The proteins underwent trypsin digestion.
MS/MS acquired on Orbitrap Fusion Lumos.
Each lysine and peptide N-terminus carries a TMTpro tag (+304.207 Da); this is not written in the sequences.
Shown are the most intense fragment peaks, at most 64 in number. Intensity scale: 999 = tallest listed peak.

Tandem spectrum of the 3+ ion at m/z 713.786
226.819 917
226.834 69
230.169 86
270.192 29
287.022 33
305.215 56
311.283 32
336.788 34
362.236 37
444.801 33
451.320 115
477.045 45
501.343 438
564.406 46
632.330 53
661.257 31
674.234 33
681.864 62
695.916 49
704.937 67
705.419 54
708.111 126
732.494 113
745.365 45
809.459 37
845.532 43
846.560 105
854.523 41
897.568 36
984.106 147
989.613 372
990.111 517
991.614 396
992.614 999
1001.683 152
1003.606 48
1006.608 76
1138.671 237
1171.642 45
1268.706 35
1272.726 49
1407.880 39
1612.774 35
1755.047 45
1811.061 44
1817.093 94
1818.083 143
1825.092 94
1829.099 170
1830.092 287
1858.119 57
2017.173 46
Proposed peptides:
1) TAGGKDLRPALK (confidence 90%)
Formula: C77[13C]21H170N20[15N]6O25; Explained intensity: 20%; Backbone bonds with an ion: 5 of 11; Neutral mass: 2138.336 Da; Residues the ladder does not order: T1-D6, P9-A10
Peak assignments: 305.215 whole tag, 444.801 y5++, 451.320 y1, 501.343 y6++, 564.406 y2, 695.916 b8-NH3++, 708.111 parent-NH3+++, 732.494 y4, 1001.683 y6, 1138.671 b6